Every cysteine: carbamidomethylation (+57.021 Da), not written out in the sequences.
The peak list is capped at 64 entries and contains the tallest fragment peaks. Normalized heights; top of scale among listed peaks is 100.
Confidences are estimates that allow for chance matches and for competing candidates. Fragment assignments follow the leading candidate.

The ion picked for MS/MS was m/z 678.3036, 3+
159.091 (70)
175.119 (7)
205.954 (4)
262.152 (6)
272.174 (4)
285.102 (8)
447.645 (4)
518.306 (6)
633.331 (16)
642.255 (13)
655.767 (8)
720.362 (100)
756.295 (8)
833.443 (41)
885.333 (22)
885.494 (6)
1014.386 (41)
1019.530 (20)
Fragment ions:
720.362  y5
159.091  imm(W)
1014.386  b8
833.443  y6
885.333  b7
1019.530  y7
633.331  y4
642.255  b5
756.295  b6
285.102  b2
175.119  y1
518.306  y3
Top candidate: M[Oxidation]HEDINEEWISDK[GG]TR (confidence 0.99)
Formula: C84H129N25O32S
Precursor error: -3.3 ppm
Share of listed intensity explained: 92%
Backbone bonds with an ion: 10 of 14
From protein: NADH-ubiquinone oxidoreductase 75 kDa subunit, mitochondrial (Ndufs1, Q91VD9)
Precursor neutral mass: 2031.889 Da

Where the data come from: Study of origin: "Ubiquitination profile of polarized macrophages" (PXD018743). The biological material was derived from Mus musculus. The sample: material: macrophages; treatment: lipopolysaccharide; extract: K-ε-GG ubiquitin remnant peptide enrichment. The protease here was trypsin. Peptides were fragmented with HCD and the spectra were recorded on Q Exactive.